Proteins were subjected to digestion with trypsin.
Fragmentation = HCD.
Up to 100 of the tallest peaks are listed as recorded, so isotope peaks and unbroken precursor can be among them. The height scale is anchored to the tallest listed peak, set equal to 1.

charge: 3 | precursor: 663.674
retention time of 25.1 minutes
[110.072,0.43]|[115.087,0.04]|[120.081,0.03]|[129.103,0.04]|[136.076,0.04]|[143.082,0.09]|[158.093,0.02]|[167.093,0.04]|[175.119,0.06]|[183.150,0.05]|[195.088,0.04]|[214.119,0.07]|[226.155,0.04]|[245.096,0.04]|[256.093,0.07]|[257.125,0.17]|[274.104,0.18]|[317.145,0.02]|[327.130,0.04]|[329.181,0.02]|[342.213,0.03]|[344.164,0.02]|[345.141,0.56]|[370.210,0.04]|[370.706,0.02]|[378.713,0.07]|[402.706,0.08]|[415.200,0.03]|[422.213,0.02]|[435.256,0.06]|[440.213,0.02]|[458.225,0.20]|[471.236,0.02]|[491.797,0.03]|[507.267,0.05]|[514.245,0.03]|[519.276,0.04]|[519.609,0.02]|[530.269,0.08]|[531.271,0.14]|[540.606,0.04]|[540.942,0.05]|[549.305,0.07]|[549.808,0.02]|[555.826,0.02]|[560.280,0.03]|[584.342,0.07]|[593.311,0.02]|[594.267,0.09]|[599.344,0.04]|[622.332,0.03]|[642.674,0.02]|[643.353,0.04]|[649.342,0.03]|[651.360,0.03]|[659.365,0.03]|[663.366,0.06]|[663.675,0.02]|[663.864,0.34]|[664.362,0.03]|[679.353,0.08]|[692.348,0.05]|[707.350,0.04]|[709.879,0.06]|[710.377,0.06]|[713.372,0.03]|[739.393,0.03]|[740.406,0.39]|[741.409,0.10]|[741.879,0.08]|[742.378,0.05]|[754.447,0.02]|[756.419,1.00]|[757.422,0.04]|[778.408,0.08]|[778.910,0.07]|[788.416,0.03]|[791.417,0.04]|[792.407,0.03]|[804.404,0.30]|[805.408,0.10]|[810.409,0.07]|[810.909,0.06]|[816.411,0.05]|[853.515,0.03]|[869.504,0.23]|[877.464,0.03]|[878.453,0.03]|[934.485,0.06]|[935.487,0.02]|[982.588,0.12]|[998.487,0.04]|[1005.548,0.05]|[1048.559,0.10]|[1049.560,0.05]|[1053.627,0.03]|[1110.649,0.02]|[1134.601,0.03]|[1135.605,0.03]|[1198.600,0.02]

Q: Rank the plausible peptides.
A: (carb)-VNIHGGAVSLGHPIGM(ox)SGAR
Estimated probability: 0.85
Not ruled out: something unlisted (0.15)

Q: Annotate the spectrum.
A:
110.072 Imm-H
740.406 y8-CH4SO
804.404 y8
257.125 b2
741.409 y8-CH4SO isotope
1048.559 b11
805.408 y8 isotope
143.082 b1
594.267 y6
741.879 y16 2+
530.269 y6-CH4SO
402.706 y8 2+
778.408 y17-CH4SO 2+
778.910 y17-CH4SO 2+ isotope
810.409 y17 2+
175.119 y1
709.879 y16-CH4SO 2+
710.377 y16-CH4SO 2+ isotope
810.909 y17 2+ isotope
934.485 y10-CH4SO
1049.560 b11 isotope
507.267 b4
742.378 y16 2+ isotope
692.348 b7
540.942 y17 3+ isotope
115.087 a1
998.487 y10
540.606 y17 3+
370.210 b3
707.350 y7
791.417 b8
643.353 y7-CH4SO
1134.601 y12-CH4SO
649.342 y13 2+
877.464 y9-CH4SO
878.453 b9
1135.605 y12-CH4SO isotope
342.213 a3
713.372 y15 2+
415.200 int(PIGM(ox))
593.311 b12 2+
471.236 y9 2+
1198.600 y12
370.706 y8-CH4SO 2+
158.093 y1-NH3
663.675 prec 3+
422.213 int(NIHG)
935.487 y10-CH4SO isotope